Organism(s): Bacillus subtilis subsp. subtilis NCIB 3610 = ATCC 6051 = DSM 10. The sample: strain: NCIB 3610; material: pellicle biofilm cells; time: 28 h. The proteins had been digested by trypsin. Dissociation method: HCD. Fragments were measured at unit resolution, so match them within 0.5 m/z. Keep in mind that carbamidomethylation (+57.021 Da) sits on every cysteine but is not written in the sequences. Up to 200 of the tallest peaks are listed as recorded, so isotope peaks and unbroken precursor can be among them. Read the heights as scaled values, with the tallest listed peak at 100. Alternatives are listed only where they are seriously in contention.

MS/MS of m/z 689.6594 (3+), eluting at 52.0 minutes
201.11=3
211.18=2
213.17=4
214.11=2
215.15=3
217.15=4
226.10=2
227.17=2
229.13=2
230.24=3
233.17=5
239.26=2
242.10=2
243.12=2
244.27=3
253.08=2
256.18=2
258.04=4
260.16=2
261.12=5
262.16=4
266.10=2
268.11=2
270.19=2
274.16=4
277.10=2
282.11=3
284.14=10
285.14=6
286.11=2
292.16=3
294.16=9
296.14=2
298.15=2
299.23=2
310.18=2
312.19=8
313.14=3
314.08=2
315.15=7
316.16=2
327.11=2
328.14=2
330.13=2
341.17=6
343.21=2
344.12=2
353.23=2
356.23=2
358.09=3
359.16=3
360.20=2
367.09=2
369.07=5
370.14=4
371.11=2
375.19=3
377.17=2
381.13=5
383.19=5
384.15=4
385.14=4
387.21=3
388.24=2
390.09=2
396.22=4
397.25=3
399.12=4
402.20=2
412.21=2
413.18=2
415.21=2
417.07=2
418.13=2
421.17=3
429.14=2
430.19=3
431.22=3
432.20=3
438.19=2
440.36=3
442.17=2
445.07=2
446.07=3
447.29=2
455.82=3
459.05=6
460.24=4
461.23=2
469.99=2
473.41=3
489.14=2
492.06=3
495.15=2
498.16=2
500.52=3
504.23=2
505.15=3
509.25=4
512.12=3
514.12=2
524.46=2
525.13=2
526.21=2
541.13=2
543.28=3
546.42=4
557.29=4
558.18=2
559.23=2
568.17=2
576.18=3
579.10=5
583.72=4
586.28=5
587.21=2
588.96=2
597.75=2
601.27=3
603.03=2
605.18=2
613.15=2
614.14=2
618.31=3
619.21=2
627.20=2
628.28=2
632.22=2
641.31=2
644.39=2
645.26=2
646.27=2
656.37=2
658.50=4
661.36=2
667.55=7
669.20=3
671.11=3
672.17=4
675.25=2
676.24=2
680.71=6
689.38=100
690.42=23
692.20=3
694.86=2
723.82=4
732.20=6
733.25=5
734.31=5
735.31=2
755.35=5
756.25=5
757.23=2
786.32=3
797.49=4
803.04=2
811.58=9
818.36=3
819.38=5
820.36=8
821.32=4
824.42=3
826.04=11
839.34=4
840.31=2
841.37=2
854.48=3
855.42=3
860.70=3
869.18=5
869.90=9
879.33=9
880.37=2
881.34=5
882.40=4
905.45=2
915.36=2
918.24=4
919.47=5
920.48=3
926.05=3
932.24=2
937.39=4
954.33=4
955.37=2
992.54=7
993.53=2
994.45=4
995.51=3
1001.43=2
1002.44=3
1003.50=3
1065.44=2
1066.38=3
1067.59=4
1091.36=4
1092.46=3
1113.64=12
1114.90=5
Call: ESISGFINQHDFLSAMDR 99%
Modifications: none
Molecular formula: C89H135N25O30S
Monoisotopic mass: 2065.9527 Da
Explained intensity: 13%
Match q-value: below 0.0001
Taxon: Bacillus subtilis
Measured neutral mass: 2065.956 Da
Annotation: 421.17 is y3; 579.10 is y5; 692.20 is y6; 839.34 is y7; 954.33 is y8; 1091.36 is y9; 546.42 is y9^2; 667.55 is y11^2; 723.82 is y12^2; 797.49 is y13^2; 826.04 is y14^2; 869.90 is y15^2; 926.05 is y16^2; 217.15 is b2; 330.13 is b3; 734.31 is b7; 1113.64 is b10; 557.29 is b10^2; 735.31 is b7+i; 840.31 is y7+i; 955.37 is y8+i; 1092.46 is y9+i